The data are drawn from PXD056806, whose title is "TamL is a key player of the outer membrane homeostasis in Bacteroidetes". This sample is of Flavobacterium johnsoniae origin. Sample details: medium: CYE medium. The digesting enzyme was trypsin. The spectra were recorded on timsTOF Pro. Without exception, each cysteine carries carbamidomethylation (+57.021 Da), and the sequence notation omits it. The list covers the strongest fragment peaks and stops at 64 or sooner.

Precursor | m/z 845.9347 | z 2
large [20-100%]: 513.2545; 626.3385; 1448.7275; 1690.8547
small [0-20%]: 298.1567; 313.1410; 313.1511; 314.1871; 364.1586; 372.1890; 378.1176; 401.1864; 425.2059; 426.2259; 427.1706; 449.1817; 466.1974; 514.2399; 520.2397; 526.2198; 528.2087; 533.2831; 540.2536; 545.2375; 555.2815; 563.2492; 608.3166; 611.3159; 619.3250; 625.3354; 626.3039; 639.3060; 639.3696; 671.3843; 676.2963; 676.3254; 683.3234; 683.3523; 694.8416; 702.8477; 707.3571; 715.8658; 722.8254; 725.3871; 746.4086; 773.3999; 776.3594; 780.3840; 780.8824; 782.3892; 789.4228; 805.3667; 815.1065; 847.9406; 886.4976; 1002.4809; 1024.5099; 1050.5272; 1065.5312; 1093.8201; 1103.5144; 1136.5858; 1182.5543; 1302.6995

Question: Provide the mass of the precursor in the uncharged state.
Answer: 1689.855 Da, calculated as (m/z − 1.00728) × 2.

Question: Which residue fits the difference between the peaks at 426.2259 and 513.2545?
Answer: gap=87.0286; residue=serine (S); residue mass=87.0320

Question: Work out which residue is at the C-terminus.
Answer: R, arginine.

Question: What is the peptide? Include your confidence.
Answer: LEPNTSYLFISNHR (0.99)

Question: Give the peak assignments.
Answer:
- y12, 1448.7275
- prec, 1690.8547
- y4, 513.2545
- y5, 626.3385
- y6, 773.3999
- y7, 886.4976
- y12-H2O^2+, 715.8658
- y3, 426.2259
- internal PNTSY, 563.2492
- b7, 805.3667
- y13-NH3^2+, 780.8824
- internal PNT, 313.1511
- b5, 555.2815
- y9, 1136.5858
- y5-H2O, 608.3166
- internal NTSY, 466.1974
- b9, 1065.5312
- y10^2+, 619.3250
- y13-H2O^2+, 780.3840